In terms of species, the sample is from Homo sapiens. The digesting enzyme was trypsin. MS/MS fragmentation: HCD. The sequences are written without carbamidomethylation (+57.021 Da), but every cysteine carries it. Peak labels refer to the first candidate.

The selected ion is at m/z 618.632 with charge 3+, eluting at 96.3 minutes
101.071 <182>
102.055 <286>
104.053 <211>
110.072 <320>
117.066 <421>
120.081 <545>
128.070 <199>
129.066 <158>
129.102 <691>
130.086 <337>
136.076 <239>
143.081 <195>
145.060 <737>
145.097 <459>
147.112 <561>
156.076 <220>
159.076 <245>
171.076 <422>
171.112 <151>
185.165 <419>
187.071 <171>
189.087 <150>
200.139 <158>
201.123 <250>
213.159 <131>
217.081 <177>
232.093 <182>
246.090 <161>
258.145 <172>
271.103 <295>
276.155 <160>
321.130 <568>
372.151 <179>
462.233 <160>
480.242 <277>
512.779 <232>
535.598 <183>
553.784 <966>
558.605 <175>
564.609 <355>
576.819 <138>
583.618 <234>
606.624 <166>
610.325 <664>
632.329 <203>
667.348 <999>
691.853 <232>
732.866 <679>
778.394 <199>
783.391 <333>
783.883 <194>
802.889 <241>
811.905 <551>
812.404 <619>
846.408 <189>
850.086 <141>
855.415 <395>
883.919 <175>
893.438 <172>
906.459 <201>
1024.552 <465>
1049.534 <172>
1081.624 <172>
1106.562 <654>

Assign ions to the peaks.
101.071 is immonium Q; 102.055 is immonium E; 104.053 is immonium M; 117.066 is a2; 129.102 is y1-H2O; 130.086 is y1-NH3; 145.060 is b2; 147.112 is y1; 159.076 is int(GT); 171.112 is int(LG); 201.123 is int(SL); 232.093 is b3; 246.090 is int(MN); 258.145 is y2-H2O; 271.103 is b4-H2O; 276.155 is y2; 372.151 is b5-H2O; 553.784 is y10^2; 610.325 is y11^2; 667.348 is y12^2; 732.866 is y13^2; 783.391 is y14^2; 802.889 is y15-H2O^2; 811.905 is y15^2; 812.404 is y15^2 isotope; 846.408 is y16-H2O^2; 855.415 is y16^2; 1049.534 is y9; 1106.562 is y10

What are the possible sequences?
SGSGTMNLGGSLTRQMEK
Posterior probability: 99%

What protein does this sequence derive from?
F-actin-capping protein subunit beta (CAPZB, P47756), residues 182 to 199.

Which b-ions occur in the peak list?
b2 and b3.

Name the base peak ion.
m/z 667.348 = y12^2; the last 12 residues (NLGGSLTRQMEK), charge 2+.

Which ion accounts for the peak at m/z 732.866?
The annotation at m/z 732.866 is y13^2, which stands for the last 13 residues (MNLGGSLTRQMEK), charge 2+.